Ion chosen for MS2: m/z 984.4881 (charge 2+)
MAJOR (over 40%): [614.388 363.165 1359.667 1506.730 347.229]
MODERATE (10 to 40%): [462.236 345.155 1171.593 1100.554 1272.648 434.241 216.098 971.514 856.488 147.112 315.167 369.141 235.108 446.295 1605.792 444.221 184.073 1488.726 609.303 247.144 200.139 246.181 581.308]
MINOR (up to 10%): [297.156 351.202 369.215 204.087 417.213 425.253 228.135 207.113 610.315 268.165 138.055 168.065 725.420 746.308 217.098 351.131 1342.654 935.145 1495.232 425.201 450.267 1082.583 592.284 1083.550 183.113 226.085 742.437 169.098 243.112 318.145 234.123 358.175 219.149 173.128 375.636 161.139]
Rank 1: FSQVFSTAEDNQPAVTVK 99%
Error: -1.0 ppm
Share of listed intensity explained: 81%
Backbone bonds with an ion: 15 of 17
Residues the ladder does not order: F1-S2, P13-A14
Matched peaks: 614.388 [y6], 363.165 [b3], 1359.667 [y13], 1506.730 [y14], 347.229 [y3], 462.236 [b4], 345.155 [b3-H2O], 1171.593 [y11], 1100.554 [y10], 1272.648 [y12], 434.241 [a4], 216.098 [int. SQ], 971.514 [y9], 856.488 [y8], 147.112 [y1], 315.167 [int. SQV], 235.108 [b2], 446.295 [y4], 1605.792 [y15], 444.221 [b4-H2O], 1488.726 [y14-H2O], 609.303 [b5], 247.144 [int. VF], 200.139 [int. QV-CO], 246.181 [y2], 581.308 [a5], 297.156 [int. QPA], 369.215 [int. PAVT], 228.135 [int. QV], 207.113 [a2], 268.165 [int. PAV], 725.420 [y7-NH3], 217.098 [b2-H2O], 1342.654 [y13-NH3], 592.284 [b5-NH3], 742.437 [y7], 169.098 [int. PA], 219.149 [int. VF-CO]

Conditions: enzyme=trypsin. Analysis was carried out on Q Exactive.